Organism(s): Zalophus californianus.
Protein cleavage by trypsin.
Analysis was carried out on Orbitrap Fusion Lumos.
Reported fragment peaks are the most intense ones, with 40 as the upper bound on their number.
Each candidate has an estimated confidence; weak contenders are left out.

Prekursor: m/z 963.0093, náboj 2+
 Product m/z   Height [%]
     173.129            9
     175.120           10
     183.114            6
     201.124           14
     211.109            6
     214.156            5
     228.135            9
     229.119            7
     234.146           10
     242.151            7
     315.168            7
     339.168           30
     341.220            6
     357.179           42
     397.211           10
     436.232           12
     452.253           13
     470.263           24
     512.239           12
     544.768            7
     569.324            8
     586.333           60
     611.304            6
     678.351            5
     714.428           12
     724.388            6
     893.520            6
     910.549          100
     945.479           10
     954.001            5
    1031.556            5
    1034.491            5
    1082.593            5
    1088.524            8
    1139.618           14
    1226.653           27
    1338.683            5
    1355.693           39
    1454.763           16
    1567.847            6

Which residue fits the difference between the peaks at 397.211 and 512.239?
The difference is 115.028, which corresponds to aspartate (D), residue mass 115.027.

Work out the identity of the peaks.
- 201.124: b2
- 512.239: y4
- 397.211: y3
- 234.146: y2
- 173.129: a2
- 1088.524: b10
- 315.168: b3
- 544.768: b10^2
- 611.304: y5
- 183.114: b2-18
- 724.388: y6
- 1031.556: y9
- 954.001: p-18^2

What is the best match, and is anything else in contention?
SLNLNTNHGHILVDYSK
ID confidence: 90%
Other contenders: n/a

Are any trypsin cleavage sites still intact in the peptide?
Zero.

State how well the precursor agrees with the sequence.
The error is +12.3 ppm relative to the theoretical m/z of 962.9974.

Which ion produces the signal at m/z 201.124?
m/z 201.124 is assigned as b2, that is, the first 2 residues (SL), charge 1+.